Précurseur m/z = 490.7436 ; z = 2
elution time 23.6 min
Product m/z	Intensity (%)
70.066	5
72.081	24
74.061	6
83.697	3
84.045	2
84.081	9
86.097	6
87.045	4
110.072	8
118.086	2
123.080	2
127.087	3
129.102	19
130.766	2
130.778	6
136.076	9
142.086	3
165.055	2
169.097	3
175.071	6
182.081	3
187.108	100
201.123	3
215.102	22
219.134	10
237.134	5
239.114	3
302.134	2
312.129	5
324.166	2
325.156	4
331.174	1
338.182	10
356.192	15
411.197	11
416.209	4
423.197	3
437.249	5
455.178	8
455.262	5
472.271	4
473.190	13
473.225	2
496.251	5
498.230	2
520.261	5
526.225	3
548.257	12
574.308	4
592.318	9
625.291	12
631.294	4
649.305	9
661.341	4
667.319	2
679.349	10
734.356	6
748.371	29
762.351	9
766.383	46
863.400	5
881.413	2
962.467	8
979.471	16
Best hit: VDVSHHSTV
Estimated confidence: 75%
Could also be: VDVSHSHTV [25%]
Two adjacent residues could be the other way round.
Peak annotations under the best match:
ion	m/z
a2	187.108
y7	766.383
y7-H2O	748.371
imm V	72.081
b2	215.102
y2	219.134
b7	762.351
y6-H2O	649.305
imm H	110.072
imm T	74.061
a7	734.356
b8	863.400
y6-H2O^2	325.156
b8-H2O^2	423.197
y2-H2O	201.123
int. DVS	302.134
y8	881.413
y1	118.086
y6	667.319
int. VSH	324.166

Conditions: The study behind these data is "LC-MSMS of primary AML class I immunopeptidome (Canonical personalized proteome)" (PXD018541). The sample under study is from Homo sapiens. Experimental condition: material: leukemic blasts; clinical group: acute myeloid leukemia; extract: MHC class I peptides. The experiment did not involve protease digestion of the sample. The spectra were recorded on Q Exactive HF.